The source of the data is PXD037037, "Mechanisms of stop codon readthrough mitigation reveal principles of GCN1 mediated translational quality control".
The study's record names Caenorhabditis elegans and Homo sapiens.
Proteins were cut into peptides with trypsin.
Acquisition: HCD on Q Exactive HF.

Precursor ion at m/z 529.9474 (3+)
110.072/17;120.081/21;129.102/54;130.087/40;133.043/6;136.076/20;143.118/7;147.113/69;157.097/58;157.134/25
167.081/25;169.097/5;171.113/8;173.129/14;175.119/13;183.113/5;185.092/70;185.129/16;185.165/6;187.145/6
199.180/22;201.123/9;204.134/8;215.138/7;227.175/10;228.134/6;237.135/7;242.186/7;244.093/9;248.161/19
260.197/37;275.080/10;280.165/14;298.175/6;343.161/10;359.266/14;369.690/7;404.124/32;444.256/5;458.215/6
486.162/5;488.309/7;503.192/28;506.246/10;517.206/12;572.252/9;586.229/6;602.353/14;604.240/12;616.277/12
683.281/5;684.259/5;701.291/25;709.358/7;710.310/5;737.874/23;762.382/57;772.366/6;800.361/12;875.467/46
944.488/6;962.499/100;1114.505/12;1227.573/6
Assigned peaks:
  147.113 y1 +K
  248.161 y2 +T
  709.358 y12^2
  737.874 y13^2 +G
  171.113 b2 +LG
  129.102 y1-H2O
  130.087 y1-NH3
  237.135 y4-NH3^2
  143.118 a2
Proposed sequence: LGDEIDRIEGEITK
Confidence: fairly confident
Theoretical neutral mass: 1586.8152 Da | Mass error: +3.3 ppm | Matched intensity: 20% | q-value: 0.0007 | Protein match: Proton-coupled zinc antiporter SLC30A9, mitochondrial (slc-30a9, Q3V5J4) | Location: 469-482 | Protein's organism: Caenorhabditis elegans